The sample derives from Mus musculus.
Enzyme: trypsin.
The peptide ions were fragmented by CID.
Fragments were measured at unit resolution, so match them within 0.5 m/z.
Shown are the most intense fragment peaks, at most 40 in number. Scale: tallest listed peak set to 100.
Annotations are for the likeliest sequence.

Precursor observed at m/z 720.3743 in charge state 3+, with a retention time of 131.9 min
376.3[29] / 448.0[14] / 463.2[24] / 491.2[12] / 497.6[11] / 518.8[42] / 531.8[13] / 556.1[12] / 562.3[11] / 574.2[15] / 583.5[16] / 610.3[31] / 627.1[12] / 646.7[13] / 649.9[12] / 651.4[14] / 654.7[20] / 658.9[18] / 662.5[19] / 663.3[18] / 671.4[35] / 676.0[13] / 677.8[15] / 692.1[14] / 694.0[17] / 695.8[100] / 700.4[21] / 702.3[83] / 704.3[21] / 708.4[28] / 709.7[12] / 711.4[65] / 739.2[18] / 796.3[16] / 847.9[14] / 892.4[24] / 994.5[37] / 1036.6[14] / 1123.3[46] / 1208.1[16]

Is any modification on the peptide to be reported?
Yes, it bears a TMT 6/10/11-plex tag on the N-terminus, phosphorylation on S1 and a TMT 6/10/11-plex tag on K15.

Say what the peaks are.
376.3: y1, 463.2: y2, 497.6: b7++, 518.8: y7++, 562.3: b8++, 574.2: y8-H2O++, 583.5: y8++, 610.3: y3, 654.7: b10++, 739.2: y4, 796.3: y12++, 892.4: b14++, 994.5: b7, 1036.6: y7, 1123.3: b8

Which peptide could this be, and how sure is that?
(+229.16)-S(+79.97)GDVNLVEPSLEFSK(+229.16) - firm

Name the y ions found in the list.
y1, y2, y3, y4, y7, y8 and y12.